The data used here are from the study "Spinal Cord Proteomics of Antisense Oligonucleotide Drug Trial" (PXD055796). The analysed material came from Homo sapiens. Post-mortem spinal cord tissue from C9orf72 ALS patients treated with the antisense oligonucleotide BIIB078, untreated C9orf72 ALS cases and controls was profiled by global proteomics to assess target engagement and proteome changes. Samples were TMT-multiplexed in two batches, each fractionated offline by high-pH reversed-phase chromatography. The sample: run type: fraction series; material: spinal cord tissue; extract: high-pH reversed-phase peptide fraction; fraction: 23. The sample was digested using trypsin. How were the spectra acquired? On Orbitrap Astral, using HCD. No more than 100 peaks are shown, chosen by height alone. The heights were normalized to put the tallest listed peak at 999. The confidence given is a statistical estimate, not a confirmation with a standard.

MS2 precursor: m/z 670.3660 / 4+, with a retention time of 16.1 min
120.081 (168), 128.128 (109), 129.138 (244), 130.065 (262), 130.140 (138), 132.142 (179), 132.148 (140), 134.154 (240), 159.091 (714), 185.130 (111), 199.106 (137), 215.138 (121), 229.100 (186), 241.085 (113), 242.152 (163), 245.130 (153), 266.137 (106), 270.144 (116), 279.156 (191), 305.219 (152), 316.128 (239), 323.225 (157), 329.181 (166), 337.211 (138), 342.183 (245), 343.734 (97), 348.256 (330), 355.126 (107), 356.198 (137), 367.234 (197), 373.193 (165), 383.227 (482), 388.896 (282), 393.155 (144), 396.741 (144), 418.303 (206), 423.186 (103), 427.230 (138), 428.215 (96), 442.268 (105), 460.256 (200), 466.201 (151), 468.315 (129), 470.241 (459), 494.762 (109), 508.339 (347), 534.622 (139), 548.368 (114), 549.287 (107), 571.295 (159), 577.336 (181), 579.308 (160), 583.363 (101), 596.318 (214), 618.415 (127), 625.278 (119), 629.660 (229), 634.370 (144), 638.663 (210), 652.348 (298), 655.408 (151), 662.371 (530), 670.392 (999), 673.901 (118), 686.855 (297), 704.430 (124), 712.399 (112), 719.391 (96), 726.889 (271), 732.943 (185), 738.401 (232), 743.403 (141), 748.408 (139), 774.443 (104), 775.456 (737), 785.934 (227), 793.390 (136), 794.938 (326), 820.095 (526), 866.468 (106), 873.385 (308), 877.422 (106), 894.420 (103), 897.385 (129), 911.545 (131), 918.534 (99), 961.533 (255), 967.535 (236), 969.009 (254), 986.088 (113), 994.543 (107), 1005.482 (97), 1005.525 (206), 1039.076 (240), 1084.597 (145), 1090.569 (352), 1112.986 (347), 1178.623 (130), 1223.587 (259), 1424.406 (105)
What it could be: {"[TMTpro]-EDLIWELLNQAQEHFGK[TMTpro]": "99%"}
Modified residues: a TMTpro tag on the N-terminus and a TMTpro tag on K17
Precursor mass error: -0.4 ppm
Matched intensity: 28%
From protein: Serotransferrin (TF, P02787)
Location: 279-295
Measured neutral mass: 2677.435 Da
Order not shown by the fragments: E1-D2, L8-E13, G16-K17
Peak annotations:
120.081	imm F
128.128	reporter
129.138	reporter
130.140	reporter
132.142	reporter
132.148	reporter
134.154	reporter
159.091	imm W
396.741	y4(2+)
427.230	int(LNQA)
508.339	y2
549.287	b2
634.370	a3
655.408	y3
662.371	b3
738.401	y10(2+)
775.456	b4
785.934	y11-18(2+)
794.938	y11(2+)
961.533	b5
1090.569	b6